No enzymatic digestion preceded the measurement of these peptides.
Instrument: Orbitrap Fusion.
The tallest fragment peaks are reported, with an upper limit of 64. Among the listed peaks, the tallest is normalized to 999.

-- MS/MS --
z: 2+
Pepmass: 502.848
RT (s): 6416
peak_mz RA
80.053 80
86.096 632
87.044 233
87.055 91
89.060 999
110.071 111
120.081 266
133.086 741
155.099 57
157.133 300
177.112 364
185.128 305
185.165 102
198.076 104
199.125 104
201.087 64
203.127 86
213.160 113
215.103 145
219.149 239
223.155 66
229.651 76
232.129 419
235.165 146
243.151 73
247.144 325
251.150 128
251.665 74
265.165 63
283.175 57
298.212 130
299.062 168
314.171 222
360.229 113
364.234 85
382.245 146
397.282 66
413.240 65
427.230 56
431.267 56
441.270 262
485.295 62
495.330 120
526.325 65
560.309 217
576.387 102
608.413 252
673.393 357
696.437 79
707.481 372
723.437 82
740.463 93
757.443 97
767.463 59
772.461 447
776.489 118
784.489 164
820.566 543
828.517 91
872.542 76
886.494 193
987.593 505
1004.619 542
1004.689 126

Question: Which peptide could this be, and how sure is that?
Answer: ALIVLIHLL (99%)

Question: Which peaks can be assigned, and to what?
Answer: imm(L/I) 86.096; imm(H) 110.071; a2 157.133; b2 185.128; b3 298.212; y3-18 364.234; y3 382.245; b4 397.282; y4 495.330; y5 608.413; y6 707.481; y7 820.566; precursor 1004.689
Apparently also in the isolation window: FVIAELVNV (2+, m/z 502.30): y2 232.129; b2 247.144; b3 360.229; b4 431.267; b5 560.309; b6 673.393; y7 757.443; b7 772.461